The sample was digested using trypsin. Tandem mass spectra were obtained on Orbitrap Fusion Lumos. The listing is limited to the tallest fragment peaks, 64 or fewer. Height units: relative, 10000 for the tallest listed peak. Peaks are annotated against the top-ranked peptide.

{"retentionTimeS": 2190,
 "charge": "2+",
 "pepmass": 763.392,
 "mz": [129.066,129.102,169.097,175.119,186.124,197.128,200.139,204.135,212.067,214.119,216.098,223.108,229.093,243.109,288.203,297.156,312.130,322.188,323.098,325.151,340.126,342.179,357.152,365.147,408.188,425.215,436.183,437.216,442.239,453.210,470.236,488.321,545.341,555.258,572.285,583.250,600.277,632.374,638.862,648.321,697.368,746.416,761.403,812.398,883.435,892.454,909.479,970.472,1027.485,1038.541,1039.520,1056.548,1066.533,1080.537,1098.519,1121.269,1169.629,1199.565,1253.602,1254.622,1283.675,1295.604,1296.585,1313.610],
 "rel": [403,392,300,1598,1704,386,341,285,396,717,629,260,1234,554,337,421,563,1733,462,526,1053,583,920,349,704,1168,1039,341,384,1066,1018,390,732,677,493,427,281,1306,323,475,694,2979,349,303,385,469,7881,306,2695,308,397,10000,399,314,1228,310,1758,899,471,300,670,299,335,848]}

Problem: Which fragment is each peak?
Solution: 175.119 y1 +R; 288.203 y2 +I; 488.321 y4 +SL; 545.341 y5 +G; 632.374 y6 +S; 746.416 y7 +N; 909.479 y8 +Y; 1056.548 y9 +F; 1169.629 y10 +L; 1283.675 y11 +N; 129.066 b2 +GA; 243.109 b3 +N; 357.152 b4 +N; 470.236 b5 +L; 892.454 y8-NH3; 1038.541 y9-H2O; 1039.520 y9-NH3; 340.126 b4-NH3; 453.210 b5-NH3; 600.277 b6-NH3; 442.239 a5; 229.093 int. NN; 342.179 int. NNL; 365.147 int. YNS

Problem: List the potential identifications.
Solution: GANNLFYNSGSLIR
Confidence in the match: 0.99

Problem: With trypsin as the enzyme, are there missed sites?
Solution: No site was missed.

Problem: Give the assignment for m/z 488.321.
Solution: m/z 488.321 is identified as y4, representing the last 4 residues (SLIR), charge 1+.